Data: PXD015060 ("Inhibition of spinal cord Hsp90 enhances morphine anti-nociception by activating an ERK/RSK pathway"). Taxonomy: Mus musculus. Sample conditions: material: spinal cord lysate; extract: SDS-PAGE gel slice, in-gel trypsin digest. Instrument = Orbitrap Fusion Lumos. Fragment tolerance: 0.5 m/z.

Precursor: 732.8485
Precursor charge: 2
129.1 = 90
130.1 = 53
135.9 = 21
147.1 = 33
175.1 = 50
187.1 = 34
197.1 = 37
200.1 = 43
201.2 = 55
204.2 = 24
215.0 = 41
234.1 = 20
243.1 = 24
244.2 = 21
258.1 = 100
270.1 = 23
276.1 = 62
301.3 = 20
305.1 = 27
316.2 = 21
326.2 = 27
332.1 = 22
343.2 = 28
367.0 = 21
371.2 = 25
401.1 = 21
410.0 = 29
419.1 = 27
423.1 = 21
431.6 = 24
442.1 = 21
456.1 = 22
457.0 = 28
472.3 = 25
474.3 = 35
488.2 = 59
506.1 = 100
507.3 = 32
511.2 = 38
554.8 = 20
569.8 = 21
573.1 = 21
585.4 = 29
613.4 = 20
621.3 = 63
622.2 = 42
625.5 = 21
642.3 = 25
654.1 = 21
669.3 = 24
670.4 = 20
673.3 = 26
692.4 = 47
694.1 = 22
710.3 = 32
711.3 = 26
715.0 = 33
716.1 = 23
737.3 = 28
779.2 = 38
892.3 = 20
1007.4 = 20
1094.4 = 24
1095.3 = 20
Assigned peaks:
147.1 y1 +K
204.2 y2 +G
371.2 y3 +S[Phospho]
472.3 y4 +T
506.1 y10²⁺
710.3 b7
129.1 y1-H2O
737.3 y7-H2O
692.4 b7-H2O
Possible sequences: {"[Acetyl]-GAKRPGTEGPTS[Phospho]GK": "70%", "[Acetyl]-GAKRPGTEGPT[Phospho]SGK": "10%", "AGEISDLSANSGGSAK via the M+1 peak": "10%"}
Observed mass: 1463.682 Da